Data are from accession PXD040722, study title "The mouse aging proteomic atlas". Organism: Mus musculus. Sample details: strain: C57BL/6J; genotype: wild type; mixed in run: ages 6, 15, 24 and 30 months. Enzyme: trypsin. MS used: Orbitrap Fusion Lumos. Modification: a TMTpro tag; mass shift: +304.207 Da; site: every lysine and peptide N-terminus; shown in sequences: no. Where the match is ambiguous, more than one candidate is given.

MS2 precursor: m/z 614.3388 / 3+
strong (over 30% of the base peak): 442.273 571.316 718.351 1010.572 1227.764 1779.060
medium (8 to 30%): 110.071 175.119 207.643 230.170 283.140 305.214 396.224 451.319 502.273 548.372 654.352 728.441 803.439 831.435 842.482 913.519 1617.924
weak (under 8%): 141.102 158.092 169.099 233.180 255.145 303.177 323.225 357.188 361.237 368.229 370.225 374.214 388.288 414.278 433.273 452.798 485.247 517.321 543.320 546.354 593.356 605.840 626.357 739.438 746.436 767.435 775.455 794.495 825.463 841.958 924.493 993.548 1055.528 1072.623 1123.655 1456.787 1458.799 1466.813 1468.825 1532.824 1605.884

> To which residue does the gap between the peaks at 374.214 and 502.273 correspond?
The residue matching the gap of 128.059 is glutamine (Q), residue mass 128.059.

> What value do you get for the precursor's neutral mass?
That works out to 1839.995 Da: (m/z − 1.00728) × 3.

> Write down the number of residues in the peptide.
The peptide has 13 residues.

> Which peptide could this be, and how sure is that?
{"HEM[+15.9949]LPANLIQAQR": "99%"}

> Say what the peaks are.
718.351 = b3, 571.316 = b2, 1010.572 = y9, 442.273 = b1, 654.352 = b3-CH4SO, 842.482 = y7, 831.435 = b4, 175.119 = y1, 913.519 = y8, 502.273 = y4, 305.214 = whole tag, 283.140 = internal-PAN, 728.441 = y6, 803.439 = a4, 396.224 = internal-LPAN, 110.071 = imm. H, 414.278 = a1, 169.099 = internal-PA, 767.435 = b4-CH4SO, 141.102 = internal-PA-CO, 543.320 = a2, 374.214 = y3, 825.463 = y7-NH3, 993.548 = y9-NH3, 485.247 = y4-NH3, 303.177 = y2, 158.092 = y1-NH3, 1123.655 = y10, 357.188 = y3-NH3

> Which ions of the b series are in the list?
b1, b2, b3 and b4.

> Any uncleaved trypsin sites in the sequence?
There are none.

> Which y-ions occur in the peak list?
y1, y2, y3, y4, y6, y7, y8, y9 and y10.